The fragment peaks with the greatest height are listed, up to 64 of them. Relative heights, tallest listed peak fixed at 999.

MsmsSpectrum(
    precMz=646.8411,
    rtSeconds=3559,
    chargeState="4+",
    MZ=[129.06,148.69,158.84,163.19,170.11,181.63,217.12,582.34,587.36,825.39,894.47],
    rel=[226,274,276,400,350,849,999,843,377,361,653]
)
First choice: RQPSLPSAGVVAGENEHKPASAALPT - uncertain
Ion assignments: y2+ 217.12; b5+ 582.34; b9+ 894.47

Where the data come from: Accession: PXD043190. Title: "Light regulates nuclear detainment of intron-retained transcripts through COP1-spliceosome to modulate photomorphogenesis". Organism of origin: Arabidopsis thaliana. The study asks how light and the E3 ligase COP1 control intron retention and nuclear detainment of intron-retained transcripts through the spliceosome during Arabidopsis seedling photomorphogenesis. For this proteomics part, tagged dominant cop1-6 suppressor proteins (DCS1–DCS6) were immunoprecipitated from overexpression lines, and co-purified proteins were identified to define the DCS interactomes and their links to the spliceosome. Sample conditions: genotype: DCS3 overexpression (HA tag); treatment: immunoprecipitation bait DCS3 (HA tag). Peptides were produced with trypsin as the protease. Spectra from Orbitrap Fusion, fragmentation method HCD.